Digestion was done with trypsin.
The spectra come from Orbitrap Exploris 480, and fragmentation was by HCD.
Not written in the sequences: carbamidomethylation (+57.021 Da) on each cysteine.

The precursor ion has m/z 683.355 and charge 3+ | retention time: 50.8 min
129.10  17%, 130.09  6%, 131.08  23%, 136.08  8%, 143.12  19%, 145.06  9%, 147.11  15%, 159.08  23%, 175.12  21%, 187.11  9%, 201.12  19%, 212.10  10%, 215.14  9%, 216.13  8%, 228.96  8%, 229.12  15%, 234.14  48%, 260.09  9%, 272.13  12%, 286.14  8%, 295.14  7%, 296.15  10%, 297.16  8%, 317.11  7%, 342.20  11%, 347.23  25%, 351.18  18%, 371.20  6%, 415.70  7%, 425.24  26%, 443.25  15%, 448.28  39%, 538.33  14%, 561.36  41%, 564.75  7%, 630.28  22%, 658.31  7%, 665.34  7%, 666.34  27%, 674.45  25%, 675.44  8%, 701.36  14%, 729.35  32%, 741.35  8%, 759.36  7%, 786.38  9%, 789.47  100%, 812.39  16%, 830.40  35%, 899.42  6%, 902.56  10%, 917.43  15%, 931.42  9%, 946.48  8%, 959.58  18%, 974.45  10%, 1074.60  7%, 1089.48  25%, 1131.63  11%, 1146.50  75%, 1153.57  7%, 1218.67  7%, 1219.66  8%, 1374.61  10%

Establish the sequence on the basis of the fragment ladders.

For precursor m/z 683.355 and charge 3+: neutral mass 2047.043 Da.

y ladder, starting at 19.018 for water plus a proton, read from the C-terminus:
y1 147.11: +128.09 = K
y2 234.14: +87.03 = S
y3 347.23: +113.09 = L/I
y4 448.28: +101.05 = T
y5 561.36: +113.08 = L/I
y6 674.45: +113.09 = L/I
y7 789.47: +115.02 = D
y8 902.56: +113.09 = L/I
y9 959.58: +57.02 = G
y10 1074.60: +115.02 = D
y11 1131.63: +57.03 = G
y12 1218.67: +87.04 = S
What is left from the last y ion to MH+: 829.38 = residues not identified by this step

The b ladder begins at 1.007 (a proton) and is read from the N-terminus:
b2 159.08: +158.07 = a mass that would fit A + S, or G + T
b(n) 630.28: +471.20 = residues not identified by this step
b(n) 729.35: +99.07 = V
b(n) 830.40: +101.05 = T
b(n) 917.43: +87.03 = S
b(n) 974.45: +57.02 = G
b(n) 1089.48: +115.03 = D
b(n) 1146.50: +57.02 = G
b(n) 1374.61: +228.11 = a mass that would fit D + L/I, or E + V, or M + P

From these steps alone: {158.07}{471.20}VTSGDGLDLLTLSK. Mass does not tell L from I, so L stands for either.

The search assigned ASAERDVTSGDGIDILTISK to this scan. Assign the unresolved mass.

- AS: calculated 158.069, observed 158.07
- AERD: calculated 471.208, observed 471.20
The peptide's calculated mass is 2047.043 Da.

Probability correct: 0.99
Fragment ions:
- y1-H2O, 129.10
- y1-NH3, 130.09
- a2, 131.08
- int. SG, 145.06
- y1, 147.11
- b2, 159.08
- int. VT, 201.12
- b3-H2O, 212.10
- int. LT, 215.14
- y2-H2O, 216.13
- int. ID, 229.12
- y2, 234.14
- int. SGD, 260.09
- int. DGI, 286.14
- int. SGDG, 317.11
- int. IDI, 342.20
- y3, 347.23
- b8++, 415.70
- y4, 448.28
- y5, 561.36
- b12-H2O++, 564.75
- b6, 630.28
- y6, 674.45
- a7, 701.36
- b7, 729.35
- y7, 789.47
- b8-H2O, 812.39
- b8, 830.40
- b9-H2O, 899.42
- y8, 902.56
- b9, 917.43
- y9, 959.58
- b10, 974.45
- y10, 1074.60
- b11, 1089.48
- y11, 1131.63
- b12, 1146.50
- y12, 1218.67
- y12 iso1, 1219.66
- b14, 1374.61